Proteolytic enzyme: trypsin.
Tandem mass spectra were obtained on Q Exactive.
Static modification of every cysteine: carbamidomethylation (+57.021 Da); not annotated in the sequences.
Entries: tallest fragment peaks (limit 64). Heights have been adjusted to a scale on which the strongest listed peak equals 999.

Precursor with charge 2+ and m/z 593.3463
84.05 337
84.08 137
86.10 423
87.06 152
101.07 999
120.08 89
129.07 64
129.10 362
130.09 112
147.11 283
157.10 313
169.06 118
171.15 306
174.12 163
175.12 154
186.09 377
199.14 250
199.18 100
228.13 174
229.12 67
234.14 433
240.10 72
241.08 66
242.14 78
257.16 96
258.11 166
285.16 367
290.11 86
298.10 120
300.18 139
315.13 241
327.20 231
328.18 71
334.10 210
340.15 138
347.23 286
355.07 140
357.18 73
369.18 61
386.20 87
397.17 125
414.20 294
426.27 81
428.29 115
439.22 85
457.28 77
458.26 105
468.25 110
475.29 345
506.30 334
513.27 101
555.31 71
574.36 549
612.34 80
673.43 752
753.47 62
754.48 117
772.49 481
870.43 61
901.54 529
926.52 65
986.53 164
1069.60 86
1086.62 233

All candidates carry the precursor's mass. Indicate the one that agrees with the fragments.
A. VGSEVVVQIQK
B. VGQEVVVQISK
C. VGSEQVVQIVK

Chosen: B (VGQEVVVQISK). Series b and y, matched ions: 3 for A, 14 for B and 3 for C.

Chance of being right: 99%
Explained peaks:
84.05 immonium E-18
84.08 immonium K-17
86.10 immonium L/I
101.07 immonium Q
129.10 a2
130.09 y1-17
147.11 y1
157.10 b2
171.15 int. VV-28
186.09 int. GQ
199.14 int. VV
228.13 int. VQ
229.12 int. EV
234.14 y2
240.10 int. QE-18
257.16 a3
258.11 int. QE
285.16 b3
315.13 int. GQE
327.20 int. VVQ
347.23 y3
357.18 int. QEV
386.20 a4
397.17 b4-17
414.20 b4
426.27 int. VVVQ
457.28 y4-18
458.26 y4-17
475.29 y4
506.30 y9-18^2
513.27 b5
574.36 y5
612.34 b6
673.43 y6
754.48 y7-18
772.49 y7
901.54 y8
1069.60 y10-17
1086.62 y10